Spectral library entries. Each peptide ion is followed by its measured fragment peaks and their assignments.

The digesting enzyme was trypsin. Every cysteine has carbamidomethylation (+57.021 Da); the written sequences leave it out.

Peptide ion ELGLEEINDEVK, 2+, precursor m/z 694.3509
102.055 14 a1
129.066 6
129.102 13 y1-H2O
130.086 9 y1-NH3
136.076 7
141.066 7
143.118 55 internal LG-CO
147.113 17 y1
171.113 35 internal LG
197.128 28
215.139 100 a2
225.123 42 b2-H2O
230.077 6 internal ND
243.134 21 b2
246.181 16 y2
254.150 15
259.091 10 internal EE
282.145 9 b3-H2O
300.155 31 b3
326.170 8
357.213 7 y3-H2O
359.119 8 internal NDE
367.234 24
375.223 8 y3
385.244 6
395.229 10 b4-H2O
425.238 6
429.196 7 internal GLEE
490.250 11 y4
583.233 6
604.293 26 y5
605.305 7
717.377 27 y6
730.336 14
829.394 6 y7-NH3
846.419 36 y7
957.451 12 y8-H2O
975.463 44 y8
1111.571 9
1145.568 35 y10
Estimated confidence: 99%

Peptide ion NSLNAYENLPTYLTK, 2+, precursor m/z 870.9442
129.102 43 y1-H2O
135.849 6
136.076 17 Y immonium
147.112 7 y1
174.088 10 a2
202.082 39 b2
228.135 11 internal LN
263.270 8
297.155 19 b3-H2O
315.166 40 b3
361.244 13 y3
362.700 8
452.096 9
475.256 11 internal LPTY
500.244 15 b5
511.767 11
672.279 10
722.410 100 y6
835.506 12
985.447 11
1078.572 16 y9
1241.641 18 y10
1312.673 14 y11
Estimated confidence: 99%